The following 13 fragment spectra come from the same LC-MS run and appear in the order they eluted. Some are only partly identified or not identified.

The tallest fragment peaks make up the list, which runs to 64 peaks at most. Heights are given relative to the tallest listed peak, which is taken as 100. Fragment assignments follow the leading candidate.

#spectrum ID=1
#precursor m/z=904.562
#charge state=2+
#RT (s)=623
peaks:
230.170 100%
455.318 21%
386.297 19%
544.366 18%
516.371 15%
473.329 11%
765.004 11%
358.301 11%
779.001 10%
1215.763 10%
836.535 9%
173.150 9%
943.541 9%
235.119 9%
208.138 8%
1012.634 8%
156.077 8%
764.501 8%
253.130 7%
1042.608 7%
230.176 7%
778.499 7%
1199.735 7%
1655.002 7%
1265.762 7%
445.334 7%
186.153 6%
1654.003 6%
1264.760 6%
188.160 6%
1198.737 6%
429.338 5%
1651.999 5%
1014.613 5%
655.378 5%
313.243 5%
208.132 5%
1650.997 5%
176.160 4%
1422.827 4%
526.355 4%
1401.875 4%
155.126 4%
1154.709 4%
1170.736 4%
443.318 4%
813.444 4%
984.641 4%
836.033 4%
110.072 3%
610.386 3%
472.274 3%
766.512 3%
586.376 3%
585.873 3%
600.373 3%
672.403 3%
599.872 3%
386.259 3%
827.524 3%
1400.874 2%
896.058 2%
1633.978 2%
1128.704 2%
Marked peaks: none made
Top hit: unknown

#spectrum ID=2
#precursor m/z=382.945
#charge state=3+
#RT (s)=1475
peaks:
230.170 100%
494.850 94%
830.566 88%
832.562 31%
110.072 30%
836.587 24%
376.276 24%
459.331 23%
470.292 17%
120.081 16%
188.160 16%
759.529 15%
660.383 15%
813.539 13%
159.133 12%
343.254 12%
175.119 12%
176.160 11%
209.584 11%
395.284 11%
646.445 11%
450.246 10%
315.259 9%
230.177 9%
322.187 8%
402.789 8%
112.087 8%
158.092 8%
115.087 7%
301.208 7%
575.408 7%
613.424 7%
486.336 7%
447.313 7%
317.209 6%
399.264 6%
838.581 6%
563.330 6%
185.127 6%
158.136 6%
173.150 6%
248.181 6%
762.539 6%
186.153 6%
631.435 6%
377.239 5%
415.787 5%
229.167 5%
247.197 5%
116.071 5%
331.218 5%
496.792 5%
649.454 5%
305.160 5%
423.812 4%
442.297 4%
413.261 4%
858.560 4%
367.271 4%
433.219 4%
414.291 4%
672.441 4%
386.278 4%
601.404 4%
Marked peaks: none made
Top hit: unknown

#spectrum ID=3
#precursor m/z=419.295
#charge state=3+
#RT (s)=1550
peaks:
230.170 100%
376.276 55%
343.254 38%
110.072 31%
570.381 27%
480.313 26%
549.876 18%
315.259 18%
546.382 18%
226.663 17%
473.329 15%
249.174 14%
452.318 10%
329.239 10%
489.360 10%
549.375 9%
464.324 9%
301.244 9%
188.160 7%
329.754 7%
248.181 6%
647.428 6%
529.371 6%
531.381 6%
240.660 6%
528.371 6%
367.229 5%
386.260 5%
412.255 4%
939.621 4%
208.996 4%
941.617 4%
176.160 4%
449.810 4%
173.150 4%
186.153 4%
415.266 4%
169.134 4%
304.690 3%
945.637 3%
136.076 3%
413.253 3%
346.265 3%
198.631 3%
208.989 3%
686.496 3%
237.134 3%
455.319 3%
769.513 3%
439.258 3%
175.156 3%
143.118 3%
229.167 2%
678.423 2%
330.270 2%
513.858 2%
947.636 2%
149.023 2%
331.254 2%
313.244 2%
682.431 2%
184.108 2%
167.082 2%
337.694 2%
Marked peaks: none made
Top hit: no confident match

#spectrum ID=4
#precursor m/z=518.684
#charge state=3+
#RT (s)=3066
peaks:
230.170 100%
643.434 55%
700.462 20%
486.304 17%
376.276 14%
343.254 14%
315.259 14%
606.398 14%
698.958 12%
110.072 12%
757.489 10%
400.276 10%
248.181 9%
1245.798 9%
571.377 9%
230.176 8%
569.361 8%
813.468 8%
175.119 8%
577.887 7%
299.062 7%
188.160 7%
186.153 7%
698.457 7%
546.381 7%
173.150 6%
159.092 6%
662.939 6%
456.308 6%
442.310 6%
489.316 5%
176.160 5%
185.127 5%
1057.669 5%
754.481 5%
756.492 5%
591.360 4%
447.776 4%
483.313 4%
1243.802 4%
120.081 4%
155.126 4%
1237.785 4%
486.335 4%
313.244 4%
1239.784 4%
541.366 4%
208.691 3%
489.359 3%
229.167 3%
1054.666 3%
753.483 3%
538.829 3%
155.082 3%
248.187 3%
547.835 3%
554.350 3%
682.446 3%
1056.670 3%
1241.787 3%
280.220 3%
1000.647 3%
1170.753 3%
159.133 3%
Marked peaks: 376.276 -> y1, 489.359 -> y2, 546.381 -> y3, 643.434 -> y4, 577.887 -> y7(2+), 606.398 -> y8(2+), 343.254 -> b1, 400.276 -> b2, 554.350 -> b4, 456.308 -> b5(2+), 315.259 -> a1, 569.361 -> internal GPGK[TMT6plex], 230.170 -> cleaved tag
Top hit: [TMT6plex]-LGPGK[TMT6plex]PGLK[TMT6plex] (0.98)
Cleavages seen: 7 of 8; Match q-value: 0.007

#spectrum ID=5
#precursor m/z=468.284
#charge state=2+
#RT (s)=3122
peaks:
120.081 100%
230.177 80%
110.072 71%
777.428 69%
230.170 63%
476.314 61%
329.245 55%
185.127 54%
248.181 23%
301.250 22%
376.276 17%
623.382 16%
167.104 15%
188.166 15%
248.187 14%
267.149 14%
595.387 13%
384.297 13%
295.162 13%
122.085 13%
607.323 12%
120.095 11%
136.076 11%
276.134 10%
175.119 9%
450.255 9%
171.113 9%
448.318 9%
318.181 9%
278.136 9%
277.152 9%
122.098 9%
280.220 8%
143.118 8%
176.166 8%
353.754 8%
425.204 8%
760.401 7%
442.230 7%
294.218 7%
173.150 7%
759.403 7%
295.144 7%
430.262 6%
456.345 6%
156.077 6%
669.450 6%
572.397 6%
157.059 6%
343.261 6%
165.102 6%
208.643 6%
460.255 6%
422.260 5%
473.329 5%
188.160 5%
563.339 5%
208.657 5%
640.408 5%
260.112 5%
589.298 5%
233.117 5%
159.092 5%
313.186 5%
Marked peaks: none made
Top hit: none found

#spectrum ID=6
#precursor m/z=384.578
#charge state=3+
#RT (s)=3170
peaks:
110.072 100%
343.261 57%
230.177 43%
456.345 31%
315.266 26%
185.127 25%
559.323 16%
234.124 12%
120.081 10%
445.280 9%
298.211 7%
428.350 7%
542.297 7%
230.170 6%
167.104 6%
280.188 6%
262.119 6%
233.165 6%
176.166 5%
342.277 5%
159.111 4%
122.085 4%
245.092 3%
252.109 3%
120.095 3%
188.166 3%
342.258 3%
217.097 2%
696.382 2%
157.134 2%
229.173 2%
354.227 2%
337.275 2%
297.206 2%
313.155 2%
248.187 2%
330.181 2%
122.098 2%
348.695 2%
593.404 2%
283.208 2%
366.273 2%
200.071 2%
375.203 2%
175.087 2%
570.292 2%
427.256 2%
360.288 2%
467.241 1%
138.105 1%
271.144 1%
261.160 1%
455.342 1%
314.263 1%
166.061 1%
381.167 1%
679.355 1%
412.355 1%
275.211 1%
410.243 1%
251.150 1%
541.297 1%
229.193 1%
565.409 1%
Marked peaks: none made
Top hit: unidentified

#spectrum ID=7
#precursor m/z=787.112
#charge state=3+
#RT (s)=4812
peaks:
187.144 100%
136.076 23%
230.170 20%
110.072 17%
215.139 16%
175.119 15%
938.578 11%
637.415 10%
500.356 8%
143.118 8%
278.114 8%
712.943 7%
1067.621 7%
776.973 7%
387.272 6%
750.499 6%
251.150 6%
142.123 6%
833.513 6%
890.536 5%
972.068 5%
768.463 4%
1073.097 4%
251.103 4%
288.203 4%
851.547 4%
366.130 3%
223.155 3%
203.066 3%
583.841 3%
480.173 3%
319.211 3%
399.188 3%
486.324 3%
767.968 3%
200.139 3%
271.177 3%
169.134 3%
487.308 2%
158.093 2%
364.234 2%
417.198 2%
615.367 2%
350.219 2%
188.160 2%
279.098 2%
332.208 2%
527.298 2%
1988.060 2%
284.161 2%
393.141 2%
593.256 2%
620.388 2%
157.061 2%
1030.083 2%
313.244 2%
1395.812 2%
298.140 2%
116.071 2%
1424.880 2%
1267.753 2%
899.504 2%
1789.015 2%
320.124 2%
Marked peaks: none made
Top hit: unassigned

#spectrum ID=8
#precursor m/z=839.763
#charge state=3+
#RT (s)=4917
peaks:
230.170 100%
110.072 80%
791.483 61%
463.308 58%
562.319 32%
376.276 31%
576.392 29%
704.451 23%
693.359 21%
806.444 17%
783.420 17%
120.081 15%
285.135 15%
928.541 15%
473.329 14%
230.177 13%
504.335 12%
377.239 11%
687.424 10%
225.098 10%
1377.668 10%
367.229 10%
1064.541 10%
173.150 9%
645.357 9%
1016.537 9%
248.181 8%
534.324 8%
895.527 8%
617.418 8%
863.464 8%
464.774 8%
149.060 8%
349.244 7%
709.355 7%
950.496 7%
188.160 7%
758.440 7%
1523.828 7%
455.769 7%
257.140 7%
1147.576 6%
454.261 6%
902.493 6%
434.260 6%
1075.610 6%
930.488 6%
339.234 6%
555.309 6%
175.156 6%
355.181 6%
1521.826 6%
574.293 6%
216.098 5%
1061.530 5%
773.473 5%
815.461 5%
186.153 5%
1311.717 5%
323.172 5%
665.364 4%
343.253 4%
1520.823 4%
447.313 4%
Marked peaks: none made
Top hit: none found
Some peaks fit a peptide that may have been co-isolated: [TMT6plex]-HSTLDFMLGAK[TMT6plex] [z=2] - 376.276 -> y1, 447.313 -> y2, 454.261 -> b2, 504.335 -> y3, 555.309 -> b3, 617.418 -> y4, 783.420 -> b5, 895.527 -> y6, 930.488 -> b6, 1061.530 -> b7, 1311.717 -> y10

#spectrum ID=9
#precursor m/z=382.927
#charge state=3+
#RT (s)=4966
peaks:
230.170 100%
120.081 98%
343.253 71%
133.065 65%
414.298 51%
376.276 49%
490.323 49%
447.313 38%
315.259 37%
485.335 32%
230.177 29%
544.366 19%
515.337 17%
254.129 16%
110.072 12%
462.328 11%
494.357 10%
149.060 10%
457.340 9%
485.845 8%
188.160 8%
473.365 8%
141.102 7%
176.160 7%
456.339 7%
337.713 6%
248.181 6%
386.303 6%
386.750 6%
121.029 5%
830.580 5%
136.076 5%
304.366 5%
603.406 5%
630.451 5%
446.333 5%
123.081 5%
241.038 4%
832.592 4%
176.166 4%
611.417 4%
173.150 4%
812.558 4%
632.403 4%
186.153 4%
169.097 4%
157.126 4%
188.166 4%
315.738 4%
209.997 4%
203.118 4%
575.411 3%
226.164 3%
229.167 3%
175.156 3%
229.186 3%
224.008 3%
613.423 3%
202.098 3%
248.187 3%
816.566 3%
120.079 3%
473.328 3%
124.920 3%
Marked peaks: none made
Top hit: unknown

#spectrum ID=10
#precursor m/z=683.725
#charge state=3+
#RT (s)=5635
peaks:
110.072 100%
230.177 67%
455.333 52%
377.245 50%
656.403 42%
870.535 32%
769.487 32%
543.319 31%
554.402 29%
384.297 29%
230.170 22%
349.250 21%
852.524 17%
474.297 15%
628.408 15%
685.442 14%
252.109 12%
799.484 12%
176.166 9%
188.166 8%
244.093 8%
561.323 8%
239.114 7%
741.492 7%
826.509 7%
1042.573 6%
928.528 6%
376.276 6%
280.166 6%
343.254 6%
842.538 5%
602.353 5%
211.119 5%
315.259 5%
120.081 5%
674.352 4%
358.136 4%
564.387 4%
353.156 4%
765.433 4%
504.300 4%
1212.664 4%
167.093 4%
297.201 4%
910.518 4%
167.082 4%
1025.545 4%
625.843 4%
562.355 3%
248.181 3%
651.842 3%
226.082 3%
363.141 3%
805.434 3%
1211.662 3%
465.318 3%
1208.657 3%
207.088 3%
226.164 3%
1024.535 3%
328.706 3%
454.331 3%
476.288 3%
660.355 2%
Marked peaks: none made
Top hit: no confident match

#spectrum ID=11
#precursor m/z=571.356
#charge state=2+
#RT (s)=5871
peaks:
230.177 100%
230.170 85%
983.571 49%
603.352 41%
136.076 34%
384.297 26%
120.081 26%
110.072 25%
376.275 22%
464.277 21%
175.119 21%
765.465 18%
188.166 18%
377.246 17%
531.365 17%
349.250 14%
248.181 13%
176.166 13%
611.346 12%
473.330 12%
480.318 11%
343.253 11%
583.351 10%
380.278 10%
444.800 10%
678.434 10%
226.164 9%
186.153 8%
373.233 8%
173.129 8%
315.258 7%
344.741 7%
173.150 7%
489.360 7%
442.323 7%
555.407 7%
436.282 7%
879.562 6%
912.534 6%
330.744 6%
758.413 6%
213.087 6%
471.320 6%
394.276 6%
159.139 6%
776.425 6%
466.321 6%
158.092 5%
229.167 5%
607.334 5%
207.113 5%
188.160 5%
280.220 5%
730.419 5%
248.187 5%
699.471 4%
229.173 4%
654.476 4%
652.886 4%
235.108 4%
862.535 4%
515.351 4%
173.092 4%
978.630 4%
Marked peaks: none made
Top hit: no confident match

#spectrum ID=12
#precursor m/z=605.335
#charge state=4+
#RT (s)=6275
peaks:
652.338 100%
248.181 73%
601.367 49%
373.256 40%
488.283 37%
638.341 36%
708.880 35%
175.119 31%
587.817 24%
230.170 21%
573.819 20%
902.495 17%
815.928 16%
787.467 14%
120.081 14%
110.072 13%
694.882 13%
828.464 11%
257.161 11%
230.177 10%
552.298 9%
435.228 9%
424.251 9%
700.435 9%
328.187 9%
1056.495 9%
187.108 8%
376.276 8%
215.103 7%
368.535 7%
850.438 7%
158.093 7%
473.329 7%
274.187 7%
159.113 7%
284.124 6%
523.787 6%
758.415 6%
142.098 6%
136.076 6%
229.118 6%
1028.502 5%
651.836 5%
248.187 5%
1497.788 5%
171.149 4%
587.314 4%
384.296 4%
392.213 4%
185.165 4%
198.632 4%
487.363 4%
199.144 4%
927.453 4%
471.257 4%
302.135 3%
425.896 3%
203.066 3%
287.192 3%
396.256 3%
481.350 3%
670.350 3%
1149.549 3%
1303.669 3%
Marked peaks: none made
Top hit: not identified

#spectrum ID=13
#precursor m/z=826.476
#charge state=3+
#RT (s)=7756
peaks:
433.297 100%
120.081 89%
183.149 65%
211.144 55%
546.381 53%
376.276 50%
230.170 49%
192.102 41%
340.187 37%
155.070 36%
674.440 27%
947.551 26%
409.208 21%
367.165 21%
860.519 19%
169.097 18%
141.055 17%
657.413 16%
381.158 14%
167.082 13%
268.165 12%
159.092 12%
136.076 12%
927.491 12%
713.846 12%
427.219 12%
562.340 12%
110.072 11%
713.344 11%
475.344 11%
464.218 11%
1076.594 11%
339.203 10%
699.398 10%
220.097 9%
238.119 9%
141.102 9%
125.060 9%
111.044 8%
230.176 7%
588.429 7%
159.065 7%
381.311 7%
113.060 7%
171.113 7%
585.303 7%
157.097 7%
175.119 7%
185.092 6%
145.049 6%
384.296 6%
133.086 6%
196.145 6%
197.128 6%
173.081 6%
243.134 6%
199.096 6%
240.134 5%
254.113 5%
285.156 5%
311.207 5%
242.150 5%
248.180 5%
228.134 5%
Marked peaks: none made
Top hit: no reliable match

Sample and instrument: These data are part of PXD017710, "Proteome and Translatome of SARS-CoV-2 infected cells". Sample from Homo sapiens. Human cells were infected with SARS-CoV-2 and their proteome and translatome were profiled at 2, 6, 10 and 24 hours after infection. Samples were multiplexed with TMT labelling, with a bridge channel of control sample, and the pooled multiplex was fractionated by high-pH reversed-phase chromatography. Sample conditions: run type: fraction series; material: cells; fraction: 8. Protease for the digest: trypsin. These are HCD spectra acquired on Q Exactive HF.